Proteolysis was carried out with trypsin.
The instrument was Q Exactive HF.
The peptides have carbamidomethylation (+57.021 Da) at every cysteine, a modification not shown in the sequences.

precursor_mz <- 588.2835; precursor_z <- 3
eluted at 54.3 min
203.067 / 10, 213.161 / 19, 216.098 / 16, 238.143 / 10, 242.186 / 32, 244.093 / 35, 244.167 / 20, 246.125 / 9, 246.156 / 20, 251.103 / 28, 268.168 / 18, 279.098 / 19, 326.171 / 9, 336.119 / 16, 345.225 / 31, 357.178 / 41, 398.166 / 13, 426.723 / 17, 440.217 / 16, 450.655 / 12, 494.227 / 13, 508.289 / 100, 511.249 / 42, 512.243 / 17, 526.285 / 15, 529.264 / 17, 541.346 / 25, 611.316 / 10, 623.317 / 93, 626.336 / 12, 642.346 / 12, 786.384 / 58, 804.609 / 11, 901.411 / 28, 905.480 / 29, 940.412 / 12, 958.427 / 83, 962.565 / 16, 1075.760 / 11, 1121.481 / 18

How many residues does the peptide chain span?
Peptide length = 15 residues.

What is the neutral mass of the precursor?
A neutral mass of 1761.829 Da follows from (m/z − 1.00728) × 3.

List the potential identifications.
1. NELTALYGDYDYVAR (firm)

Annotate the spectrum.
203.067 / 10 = ?, 213.161 / 19 = ?, 216.098 / 16 = a2, 238.143 / 10 = ?, 242.186 / 32 = ?, 244.093 / 35 = b2, 244.167 / 20 = ?, 246.125 / 9 = ?, 246.156 / 20 = y2, 251.103 / 28 = int DY-CO, 268.168 / 18 = ?, 279.098 / 19 = int DY, 326.171 / 9 = ?, 336.119 / 16 = int YGD, 345.225 / 31 = y3, 357.178 / 41 = b3, 398.166 / 13 = ?, 426.723 / 17 = ?, 440.217 / 16 = b4-H2O, 450.655 / 12 = ?, 494.227 / 13 = ?, 508.289 / 100 = y4, 511.249 / 42 = b5-H2O, 512.243 / 17 = b5-NH3, 526.285 / 15 = ?, 529.264 / 17 = b5, 541.346 / 25 = ?, 611.316 / 10 = ?, 623.317 / 93 = y5, 626.336 / 12 = ?, 642.346 / 12 = b6, 786.384 / 58 = y6, 804.609 / 11 = ?, 901.411 / 28 = y7, 905.480 / 29 = ?, 940.412 / 12 = y8-H2O, 958.427 / 83 = y8, 962.565 / 16 = ?, 1075.760 / 11 = ?, 1121.481 / 18 = ?

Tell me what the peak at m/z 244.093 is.
What appears at m/z 244.093 is b2, namely the first 2 residues (NE), charge 1+.

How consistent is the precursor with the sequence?
The calculated value is m/z 588.2809, and the resulting error is +4.4 ppm.

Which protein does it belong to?
Carboxypeptidase (LOC113513809, A0ABM3N4T5), residues 498 to 512.